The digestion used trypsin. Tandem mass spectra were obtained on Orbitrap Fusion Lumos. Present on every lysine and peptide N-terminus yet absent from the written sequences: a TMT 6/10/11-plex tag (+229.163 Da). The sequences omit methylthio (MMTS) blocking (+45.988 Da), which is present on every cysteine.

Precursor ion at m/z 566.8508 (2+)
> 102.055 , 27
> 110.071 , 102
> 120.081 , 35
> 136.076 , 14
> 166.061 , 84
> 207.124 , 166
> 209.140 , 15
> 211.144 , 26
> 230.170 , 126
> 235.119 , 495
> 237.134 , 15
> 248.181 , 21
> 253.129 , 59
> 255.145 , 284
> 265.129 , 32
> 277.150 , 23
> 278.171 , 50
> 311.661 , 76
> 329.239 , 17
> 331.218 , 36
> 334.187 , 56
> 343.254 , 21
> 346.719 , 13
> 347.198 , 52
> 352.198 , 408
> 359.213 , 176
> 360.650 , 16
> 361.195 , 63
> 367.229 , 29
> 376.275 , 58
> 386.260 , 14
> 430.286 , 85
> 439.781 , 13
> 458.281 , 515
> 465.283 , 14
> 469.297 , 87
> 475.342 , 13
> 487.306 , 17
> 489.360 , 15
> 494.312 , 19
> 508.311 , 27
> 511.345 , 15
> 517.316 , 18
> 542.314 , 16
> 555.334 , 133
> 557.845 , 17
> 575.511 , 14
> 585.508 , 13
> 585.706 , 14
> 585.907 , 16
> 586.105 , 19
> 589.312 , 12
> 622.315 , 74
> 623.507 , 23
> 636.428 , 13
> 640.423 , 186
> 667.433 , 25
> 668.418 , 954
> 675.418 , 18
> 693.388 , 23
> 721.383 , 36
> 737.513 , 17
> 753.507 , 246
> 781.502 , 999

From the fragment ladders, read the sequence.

The precursor m/z of 566.8508 at charge 2+ translates to a neutral mass of 1131.687 Da.

y-ion ladder, read starting at the C-terminus, from H2O plus a proton (19.018):
y2 255.145: +236.127 = tentatively H + V, order unknown
y3 352.198: +97.053 = P
y4 465.283: +113.085 = L/I
y6 675.418: +210.135 = tentatively L/I + P, order unknown
MH+ minus the last y ion: 457.28 = tentatively D + L/I, or E + V, after taking off the terminal +229.16, order unknown

From a start of one proton (1.007), the b ions read from the N-terminal end:
b1 359.213: +358.206 = E with the terminal +229.16
b2 458.281: +99.068 = V
b3 555.334: +97.053 = P
b4 668.418: +113.084 = L/I
b5 781.502: +113.084 = L/I
What is left from the last b ion to MH+ less water: 333.18 = an open gap

From these steps alone: EVPLLP[236.127 Da]. Each L may be isoleucine.

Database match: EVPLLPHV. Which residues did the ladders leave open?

- HV: calculated 236.127, observed 236.127
Peptide mass: 1131.685 Da (calculated).

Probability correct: 0.99
Interpreted peaks:
- 781.50: b5+
- 668.42: b4+
- 458.28: b2+
- 235.12: internal PH
- 352.20: y3+
- 255.15: y2+
- 753.51: a5+
- 640.42: a4+
- 359.21: b1+
- 207.12: internal PH-CO
- 555.33: b3+
- 230.17: whole tag
- 110.07: imm(H)
- 430.29: a2+
- 334.19: y3-H2O+
- 331.22: a1+
- 102.06: imm(E)
- 508.31: b7++
- 211.14: internal PL
- 675.42: y6+
- 557.85: parent-H2O++
- 237.13: y2-H2O+
- 465.28: y4+